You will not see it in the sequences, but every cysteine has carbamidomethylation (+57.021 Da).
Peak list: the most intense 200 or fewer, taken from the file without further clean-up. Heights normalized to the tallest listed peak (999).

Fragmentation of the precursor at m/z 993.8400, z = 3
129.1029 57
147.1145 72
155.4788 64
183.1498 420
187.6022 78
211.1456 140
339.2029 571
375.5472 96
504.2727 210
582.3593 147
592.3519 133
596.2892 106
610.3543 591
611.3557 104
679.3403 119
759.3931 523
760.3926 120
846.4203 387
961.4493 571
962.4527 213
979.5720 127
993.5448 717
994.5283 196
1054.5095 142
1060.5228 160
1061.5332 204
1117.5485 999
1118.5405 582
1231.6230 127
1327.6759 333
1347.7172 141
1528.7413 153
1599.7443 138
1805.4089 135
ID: PLQTGLPTGLTENQSGGPLGVDSPSAELDK via the M+1 peak 90%
Modifications: none
Theoretical neutral mass: 2977.4880 Da
Intensity explained: 69%
Bonds covered: 12 of 29
Stretches of unproven order: P1-L2, T4-L6, P7-Q14, S15-G17, P18-L19, P24-A26, E27-D29
Fragment assignments: 129.10: y1-H2O | 147.11: y1 | 183.15: a2 | 211.15: b2 | 339.20: b3 | 504.27: y4 | 582.36: a6 | 592.35: b6-H2O | 610.35: b6 | 611.36: b6 M+1 | 759.39: y7 | 760.39: y7 M+1 | 846.42: y8 | 961.45: y9 | 962.45: y9 M+1 | 1060.52: y10 | 1061.53: y10 M+1 | 1117.55: y11 | 1327.68: y13 | 1528.74: y16

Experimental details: Sample: Homo sapiens. Experimental condition: strain: HEK293T; material: cells; method: Q Exactive, data-dependent MS/MS. Protease for the digest: trypsin. MS/MS fragmentation: HCD.